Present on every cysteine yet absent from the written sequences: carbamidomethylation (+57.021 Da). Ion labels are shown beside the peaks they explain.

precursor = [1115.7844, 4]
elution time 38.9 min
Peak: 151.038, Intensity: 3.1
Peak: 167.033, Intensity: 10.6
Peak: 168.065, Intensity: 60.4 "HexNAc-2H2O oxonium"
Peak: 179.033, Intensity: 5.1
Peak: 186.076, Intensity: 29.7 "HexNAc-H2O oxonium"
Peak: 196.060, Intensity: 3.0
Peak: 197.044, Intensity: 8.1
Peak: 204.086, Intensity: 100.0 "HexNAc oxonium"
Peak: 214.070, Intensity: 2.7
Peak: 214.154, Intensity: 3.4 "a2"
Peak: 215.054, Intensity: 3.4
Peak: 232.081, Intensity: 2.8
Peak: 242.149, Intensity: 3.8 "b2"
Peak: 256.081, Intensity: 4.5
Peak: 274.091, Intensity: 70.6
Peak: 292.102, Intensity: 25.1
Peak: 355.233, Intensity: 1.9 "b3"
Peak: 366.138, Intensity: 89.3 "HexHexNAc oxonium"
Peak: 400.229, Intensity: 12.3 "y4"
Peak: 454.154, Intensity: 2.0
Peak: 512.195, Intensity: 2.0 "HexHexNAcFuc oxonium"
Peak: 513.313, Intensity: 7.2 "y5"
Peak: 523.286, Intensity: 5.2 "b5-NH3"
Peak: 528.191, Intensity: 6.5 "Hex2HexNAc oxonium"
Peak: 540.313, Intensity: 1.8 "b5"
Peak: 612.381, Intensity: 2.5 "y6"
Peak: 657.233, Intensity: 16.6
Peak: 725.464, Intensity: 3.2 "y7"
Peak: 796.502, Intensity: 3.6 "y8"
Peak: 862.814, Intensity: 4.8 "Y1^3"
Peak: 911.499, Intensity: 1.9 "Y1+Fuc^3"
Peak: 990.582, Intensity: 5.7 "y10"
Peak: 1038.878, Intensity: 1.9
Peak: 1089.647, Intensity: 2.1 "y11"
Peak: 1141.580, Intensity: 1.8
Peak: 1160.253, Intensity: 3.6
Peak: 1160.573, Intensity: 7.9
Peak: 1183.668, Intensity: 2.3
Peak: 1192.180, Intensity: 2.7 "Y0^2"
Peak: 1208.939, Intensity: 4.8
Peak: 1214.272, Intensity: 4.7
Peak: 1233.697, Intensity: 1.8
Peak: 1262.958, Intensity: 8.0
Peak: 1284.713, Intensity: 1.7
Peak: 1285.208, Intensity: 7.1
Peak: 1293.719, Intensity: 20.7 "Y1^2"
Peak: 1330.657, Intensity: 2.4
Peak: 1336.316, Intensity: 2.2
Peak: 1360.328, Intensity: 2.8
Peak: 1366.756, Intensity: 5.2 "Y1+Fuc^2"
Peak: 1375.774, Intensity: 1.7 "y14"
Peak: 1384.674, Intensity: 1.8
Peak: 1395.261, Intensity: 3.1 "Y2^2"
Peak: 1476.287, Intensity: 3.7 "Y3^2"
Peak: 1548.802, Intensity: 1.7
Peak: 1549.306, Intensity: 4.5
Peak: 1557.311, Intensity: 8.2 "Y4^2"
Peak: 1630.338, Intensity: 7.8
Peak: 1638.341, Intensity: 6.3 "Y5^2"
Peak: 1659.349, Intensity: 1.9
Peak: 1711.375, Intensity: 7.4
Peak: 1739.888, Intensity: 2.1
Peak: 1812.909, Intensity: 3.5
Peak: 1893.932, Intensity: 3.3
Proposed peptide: QLINALQINNTAVGHALVLPAGR carrying about 2077 Da of N-glycan of unsettled composition, probability 90%
Observed mass: 4459.108 Da

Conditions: The proteins underwent trypsin digestion. Fragmentation used: HCD.